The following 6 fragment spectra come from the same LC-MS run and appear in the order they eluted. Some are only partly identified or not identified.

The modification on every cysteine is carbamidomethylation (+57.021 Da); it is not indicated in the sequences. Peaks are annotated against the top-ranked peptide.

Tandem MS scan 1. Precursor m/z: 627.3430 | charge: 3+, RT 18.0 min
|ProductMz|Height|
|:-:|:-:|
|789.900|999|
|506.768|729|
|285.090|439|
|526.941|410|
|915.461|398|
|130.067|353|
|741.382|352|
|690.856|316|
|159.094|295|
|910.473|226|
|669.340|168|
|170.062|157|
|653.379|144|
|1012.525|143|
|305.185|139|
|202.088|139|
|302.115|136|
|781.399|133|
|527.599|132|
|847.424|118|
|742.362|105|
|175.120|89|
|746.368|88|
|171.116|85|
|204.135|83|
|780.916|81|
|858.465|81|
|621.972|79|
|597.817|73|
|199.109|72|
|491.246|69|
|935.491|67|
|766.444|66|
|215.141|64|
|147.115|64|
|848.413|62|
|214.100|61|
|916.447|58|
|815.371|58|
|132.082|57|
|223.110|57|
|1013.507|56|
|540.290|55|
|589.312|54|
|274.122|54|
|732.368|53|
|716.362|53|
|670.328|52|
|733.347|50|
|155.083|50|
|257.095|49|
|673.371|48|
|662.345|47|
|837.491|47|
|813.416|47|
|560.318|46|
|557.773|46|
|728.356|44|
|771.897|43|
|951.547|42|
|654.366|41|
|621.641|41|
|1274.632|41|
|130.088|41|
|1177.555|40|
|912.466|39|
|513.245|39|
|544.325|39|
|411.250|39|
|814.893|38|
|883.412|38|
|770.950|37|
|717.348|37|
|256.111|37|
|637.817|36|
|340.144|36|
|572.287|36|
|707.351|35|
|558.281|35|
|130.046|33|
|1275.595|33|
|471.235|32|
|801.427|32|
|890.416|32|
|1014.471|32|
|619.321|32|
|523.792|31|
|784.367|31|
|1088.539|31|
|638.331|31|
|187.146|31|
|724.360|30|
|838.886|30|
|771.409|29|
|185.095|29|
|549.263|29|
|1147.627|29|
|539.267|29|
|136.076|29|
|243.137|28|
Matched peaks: [(175.120, "y1"), (411.250, "y3"), (513.245, "b9-18^2"), (540.290, "y4"), (549.263, "b10-17^2"), (557.773, "b10^2"), (653.379, "y5"), (662.345, "b12-17^2"), (733.347, "b6"), (766.444, "y6"), (770.950, "y13^2"), (837.491, "y7"), (951.547, "y8")]
Sequences that fit:
- DSHHQKPVNAIIEHVR - 0.90
Modified residues: none
Intensity explained: 7%
Bonds covered: 9 of 15
Termini: one end was not made by the enzyme

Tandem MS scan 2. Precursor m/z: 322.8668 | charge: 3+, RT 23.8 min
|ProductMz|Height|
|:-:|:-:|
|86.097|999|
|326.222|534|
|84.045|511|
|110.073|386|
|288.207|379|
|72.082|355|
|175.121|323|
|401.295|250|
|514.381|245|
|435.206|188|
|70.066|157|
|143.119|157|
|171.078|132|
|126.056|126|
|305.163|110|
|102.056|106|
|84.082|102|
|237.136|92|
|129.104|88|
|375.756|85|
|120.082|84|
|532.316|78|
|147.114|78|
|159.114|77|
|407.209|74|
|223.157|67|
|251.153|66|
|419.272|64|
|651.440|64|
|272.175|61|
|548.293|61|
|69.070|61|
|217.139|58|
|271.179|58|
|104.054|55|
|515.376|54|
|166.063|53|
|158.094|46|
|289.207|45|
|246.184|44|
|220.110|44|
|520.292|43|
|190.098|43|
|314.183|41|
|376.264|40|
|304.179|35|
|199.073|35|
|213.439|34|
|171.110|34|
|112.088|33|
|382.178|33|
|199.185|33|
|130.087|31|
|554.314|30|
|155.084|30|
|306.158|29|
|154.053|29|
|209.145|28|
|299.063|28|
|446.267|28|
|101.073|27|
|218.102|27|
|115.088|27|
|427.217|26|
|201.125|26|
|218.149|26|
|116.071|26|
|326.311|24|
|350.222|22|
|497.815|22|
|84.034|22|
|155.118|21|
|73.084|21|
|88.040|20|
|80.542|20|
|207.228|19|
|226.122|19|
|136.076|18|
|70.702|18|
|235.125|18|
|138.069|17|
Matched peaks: [(72.082, "imm V"), (73.084, "imm V M+1"), (84.045, "imm E-18"), (86.097, "imm L/I"), (102.056, "a1"), (110.073, "imm H"), (112.088, "imm R-17"), (158.094, "y1-17"), (175.121, "y1"), (199.073, "b2-18"), (218.102, "b4-18^2"), (223.157, "HI-28 internal"), (237.136, "VH internal"), (251.153, "HI internal"), (271.179, "y2-17"), (288.207, "y2"), (326.222, "y5^2"), (350.222, "VHI internal"), (375.756, "y6^2"), (401.295, "y3"), (419.272, "y7^2"), (435.206, "b4-18"), (514.381, "y4"), (548.293, "b5-18"), (651.440, "y5")]
Sequences that fit:
- ESVHIILR - 0.99
Modified residues: none
Intensity explained: 65%
Bonds covered: 7 of 7
Termini: one end was not made by the enzyme

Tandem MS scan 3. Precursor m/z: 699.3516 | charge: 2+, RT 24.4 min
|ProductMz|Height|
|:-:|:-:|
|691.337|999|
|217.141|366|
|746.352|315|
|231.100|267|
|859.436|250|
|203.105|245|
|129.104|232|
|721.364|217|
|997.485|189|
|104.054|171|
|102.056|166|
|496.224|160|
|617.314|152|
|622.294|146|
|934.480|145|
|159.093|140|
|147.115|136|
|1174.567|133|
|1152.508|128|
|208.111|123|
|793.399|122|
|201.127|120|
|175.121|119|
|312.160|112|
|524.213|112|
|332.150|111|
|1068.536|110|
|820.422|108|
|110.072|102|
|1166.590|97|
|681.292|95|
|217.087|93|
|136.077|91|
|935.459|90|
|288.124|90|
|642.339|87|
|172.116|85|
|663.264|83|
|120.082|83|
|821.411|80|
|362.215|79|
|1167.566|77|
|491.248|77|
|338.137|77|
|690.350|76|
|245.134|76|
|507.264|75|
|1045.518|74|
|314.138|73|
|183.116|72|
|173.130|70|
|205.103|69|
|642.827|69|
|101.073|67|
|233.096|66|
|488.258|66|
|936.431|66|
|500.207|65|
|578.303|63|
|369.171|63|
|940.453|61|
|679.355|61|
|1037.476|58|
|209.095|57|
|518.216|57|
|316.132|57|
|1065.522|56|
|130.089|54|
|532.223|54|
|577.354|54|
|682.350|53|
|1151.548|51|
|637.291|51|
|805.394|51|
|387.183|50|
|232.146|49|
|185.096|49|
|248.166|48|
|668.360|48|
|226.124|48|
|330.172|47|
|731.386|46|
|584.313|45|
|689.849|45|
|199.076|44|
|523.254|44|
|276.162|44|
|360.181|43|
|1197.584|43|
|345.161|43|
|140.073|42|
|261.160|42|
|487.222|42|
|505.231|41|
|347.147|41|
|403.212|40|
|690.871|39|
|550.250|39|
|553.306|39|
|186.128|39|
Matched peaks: [(102.056, "imm E"), (120.082, "imm F"), (129.104, "y1-18"), (130.089, "y1-17"), (147.115, "y1"), (173.130, "a2"), (183.116, "b2-18"), (201.127, "b2"), (248.166, "y2"), (312.160, "b3-18"), (330.172, "b3"), (507.264, "y4"), (578.303, "y5"), (679.355, "y6"), (690.350, "precursor-18^2"), (793.399, "y7"), (940.453, "y8"), (997.485, "y9"), (1068.536, "y10"), (1197.584, "y11")]
Sequences that fit:
- LSEAGFNTACVTK - 0.90
Modified residues: only the fixed ones
Intensity explained: 19%
Bonds covered: 10 of 12
Termini: one end was not made by the enzyme

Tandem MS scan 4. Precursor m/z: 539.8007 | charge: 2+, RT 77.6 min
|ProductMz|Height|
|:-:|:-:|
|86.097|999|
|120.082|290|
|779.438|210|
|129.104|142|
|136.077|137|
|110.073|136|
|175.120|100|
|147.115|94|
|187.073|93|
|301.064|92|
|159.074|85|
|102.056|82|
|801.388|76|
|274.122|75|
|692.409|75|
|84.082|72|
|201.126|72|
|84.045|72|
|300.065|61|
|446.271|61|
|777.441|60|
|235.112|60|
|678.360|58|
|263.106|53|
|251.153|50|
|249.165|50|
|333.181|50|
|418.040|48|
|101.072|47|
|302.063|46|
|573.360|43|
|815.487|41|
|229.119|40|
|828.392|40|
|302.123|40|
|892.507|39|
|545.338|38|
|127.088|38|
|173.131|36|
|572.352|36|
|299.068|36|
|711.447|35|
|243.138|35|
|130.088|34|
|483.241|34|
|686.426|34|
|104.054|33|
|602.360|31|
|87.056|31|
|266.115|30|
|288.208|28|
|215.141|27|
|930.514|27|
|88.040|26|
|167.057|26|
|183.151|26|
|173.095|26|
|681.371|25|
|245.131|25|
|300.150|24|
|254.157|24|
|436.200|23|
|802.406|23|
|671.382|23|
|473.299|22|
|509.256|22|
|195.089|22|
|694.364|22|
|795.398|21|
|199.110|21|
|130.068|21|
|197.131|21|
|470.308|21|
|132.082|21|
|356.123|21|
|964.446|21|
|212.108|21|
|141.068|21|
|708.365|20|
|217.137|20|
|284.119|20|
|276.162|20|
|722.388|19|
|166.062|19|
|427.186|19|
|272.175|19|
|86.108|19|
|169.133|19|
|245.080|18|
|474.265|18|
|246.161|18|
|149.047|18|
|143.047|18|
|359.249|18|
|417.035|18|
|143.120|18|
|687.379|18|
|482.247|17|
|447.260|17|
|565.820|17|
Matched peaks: [(84.045, "imm E-18"), (84.082, "imm K-17"), (86.097, "imm L/I"), (88.040, "a1"), (102.056, "imm E"), (120.082, "imm F"), (129.104, "y1-18"), (130.088, "y1-17"), (147.115, "y1"), (159.074, "a2"), (187.073, "b2"), (276.162, "y2"), (300.150, "b3"), (333.181, "y3"), (446.271, "y4"), (545.338, "y5"), (692.409, "y6"), (779.438, "y7"), (892.507, "y8")]
Sequences that fit:
- DAISFVLGEK - 0.99
Modified residues: none
Intensity explained: 47%
Bonds covered: 8 of 9
Termini: one end was not made by the enzyme

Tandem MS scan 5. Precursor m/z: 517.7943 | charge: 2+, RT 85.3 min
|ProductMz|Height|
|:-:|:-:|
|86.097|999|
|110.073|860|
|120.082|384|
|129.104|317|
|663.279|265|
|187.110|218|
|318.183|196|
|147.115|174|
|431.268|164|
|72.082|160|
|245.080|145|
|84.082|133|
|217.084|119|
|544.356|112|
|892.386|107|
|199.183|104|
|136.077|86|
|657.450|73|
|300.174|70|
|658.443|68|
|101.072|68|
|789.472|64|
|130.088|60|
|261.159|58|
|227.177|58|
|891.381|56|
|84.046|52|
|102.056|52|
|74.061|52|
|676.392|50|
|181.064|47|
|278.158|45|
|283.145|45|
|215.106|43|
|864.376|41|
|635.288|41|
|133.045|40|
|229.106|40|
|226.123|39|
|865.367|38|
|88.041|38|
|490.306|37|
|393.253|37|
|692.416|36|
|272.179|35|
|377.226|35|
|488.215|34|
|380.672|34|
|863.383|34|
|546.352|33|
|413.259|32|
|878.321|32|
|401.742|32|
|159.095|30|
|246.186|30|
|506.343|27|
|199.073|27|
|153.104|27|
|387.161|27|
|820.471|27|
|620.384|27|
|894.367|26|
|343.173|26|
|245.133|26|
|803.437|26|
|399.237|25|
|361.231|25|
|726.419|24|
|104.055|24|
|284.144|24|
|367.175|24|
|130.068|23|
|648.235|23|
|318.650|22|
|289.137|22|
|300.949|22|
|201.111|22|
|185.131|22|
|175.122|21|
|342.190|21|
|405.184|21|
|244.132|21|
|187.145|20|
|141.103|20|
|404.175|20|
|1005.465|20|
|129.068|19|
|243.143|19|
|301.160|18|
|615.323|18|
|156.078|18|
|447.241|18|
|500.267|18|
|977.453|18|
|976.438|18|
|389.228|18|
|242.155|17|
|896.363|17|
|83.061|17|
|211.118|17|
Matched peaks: [(72.082, "imm V"), (84.046, "imm Q-17"), (84.082, "imm K-17"), (86.097, "imm L/I"), (88.041, "a1"), (101.072, "imm Q"), (120.082, "imm F"), (129.104, "y1-18"), (130.088, "y1-17"), (147.115, "y1"), (159.095, "imm W"), (187.110, "a2"), (215.106, "b2"), (246.186, "y2"), (393.253, "y3"), (447.241, "WIF internal"), (506.343, "y4"), (692.416, "y5"), (803.437, "y6-17"), (820.471, "y6")]
Sequences that fit:
- DVQWIFVK - 0.65

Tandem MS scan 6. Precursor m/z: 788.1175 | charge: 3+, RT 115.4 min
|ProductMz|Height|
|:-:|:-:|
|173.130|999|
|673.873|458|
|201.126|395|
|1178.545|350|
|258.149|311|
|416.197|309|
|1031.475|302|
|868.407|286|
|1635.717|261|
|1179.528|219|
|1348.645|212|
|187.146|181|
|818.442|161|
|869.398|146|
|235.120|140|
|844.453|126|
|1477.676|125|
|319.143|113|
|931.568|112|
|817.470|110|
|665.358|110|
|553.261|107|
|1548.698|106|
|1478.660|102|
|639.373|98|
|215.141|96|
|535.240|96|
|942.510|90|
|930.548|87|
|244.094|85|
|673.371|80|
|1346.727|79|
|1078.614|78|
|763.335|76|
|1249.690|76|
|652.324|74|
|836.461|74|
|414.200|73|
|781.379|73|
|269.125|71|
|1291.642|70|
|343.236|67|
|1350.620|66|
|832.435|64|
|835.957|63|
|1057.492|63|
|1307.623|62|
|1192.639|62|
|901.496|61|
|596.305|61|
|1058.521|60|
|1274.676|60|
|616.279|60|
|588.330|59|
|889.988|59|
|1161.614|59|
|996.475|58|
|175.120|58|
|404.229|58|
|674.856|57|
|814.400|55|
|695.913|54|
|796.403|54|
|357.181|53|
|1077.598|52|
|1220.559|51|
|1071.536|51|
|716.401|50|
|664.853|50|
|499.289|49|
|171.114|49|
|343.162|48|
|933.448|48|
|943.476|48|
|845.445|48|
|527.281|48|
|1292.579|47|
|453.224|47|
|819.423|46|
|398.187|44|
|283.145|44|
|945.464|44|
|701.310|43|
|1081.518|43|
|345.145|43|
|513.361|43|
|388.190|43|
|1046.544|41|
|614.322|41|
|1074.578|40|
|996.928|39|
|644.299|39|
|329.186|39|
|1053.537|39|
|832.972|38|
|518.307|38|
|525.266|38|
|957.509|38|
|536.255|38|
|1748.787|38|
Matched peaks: no ion series assigned
Sequences that fit: unidentified

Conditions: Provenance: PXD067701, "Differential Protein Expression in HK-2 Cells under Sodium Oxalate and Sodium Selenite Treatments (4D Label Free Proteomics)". Sample organism: Homo sapiens. Sample conditions: strain: HK-2; material: cells. Enzyme: trypsin. Recorded with HCD fragmentation (instrument: Q Exactive).